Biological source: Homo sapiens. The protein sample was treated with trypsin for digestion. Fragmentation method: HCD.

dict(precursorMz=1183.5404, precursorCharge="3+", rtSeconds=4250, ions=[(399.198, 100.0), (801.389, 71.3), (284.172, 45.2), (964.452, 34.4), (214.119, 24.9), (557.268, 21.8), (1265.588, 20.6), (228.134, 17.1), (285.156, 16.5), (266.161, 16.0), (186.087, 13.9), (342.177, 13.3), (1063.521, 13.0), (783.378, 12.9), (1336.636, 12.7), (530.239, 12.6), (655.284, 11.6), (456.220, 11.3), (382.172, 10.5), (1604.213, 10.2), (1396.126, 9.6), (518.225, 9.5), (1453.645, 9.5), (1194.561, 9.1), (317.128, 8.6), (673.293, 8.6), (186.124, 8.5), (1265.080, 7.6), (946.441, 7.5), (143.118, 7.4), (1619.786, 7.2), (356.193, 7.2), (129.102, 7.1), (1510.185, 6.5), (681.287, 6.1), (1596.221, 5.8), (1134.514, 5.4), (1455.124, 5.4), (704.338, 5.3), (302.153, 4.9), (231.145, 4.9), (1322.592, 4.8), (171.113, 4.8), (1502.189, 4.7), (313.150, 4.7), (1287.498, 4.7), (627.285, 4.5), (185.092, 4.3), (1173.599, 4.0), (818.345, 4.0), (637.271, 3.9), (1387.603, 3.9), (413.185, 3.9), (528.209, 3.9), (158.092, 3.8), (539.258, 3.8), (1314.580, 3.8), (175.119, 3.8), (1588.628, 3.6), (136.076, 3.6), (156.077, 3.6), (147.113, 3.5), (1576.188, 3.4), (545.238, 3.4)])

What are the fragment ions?
y1: 147.113
y2: 284.172
y4: 456.220
y5: 557.268
y6: 704.338
y7: 801.389
y8: 964.452
y9: 1063.521
y10: 1194.561
y11: 1265.588
y12: 1336.636
y15: 1619.786
y22++: 1265.080
y23++: 1322.592
y24++: 1396.126
y25++: 1453.645
y26++: 1510.185
y28++: 1604.213
b2: 214.119
b3: 342.177
b4: 399.198
b5: 530.239
y1-H2O: 129.102
y2-H2O: 266.161
y5-H2O: 539.258
y7-H2O: 783.378
y8-H2O: 946.441
y24-NH3++: 1387.603
b4-NH3: 382.172
a2: 186.124
internal VA-CO: 143.118
internal QG-CO: 158.092
internal VA: 171.113
internal PS: 185.092
internal QG: 186.087
internal VQ: 228.134
internal VQG: 285.156
internal GML: 302.153
internal QGM: 317.128
internal PFTGD: 518.225
internal PFTGDH: 655.284
immonium Y: 136.076

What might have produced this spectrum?
#1 (carb)-AVQGMLDFDYVC(cam)SRDEPSVAAMVYPFTGDHK [0.99]

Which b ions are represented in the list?
b2, b3, b4 and b5.

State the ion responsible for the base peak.
That peak, m/z 399.198, is b4: the first 4 residues (AVQG), charge 1+.

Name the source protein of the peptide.
ATP-citrate synthase (ACLY, P53396), residues 508 to 538.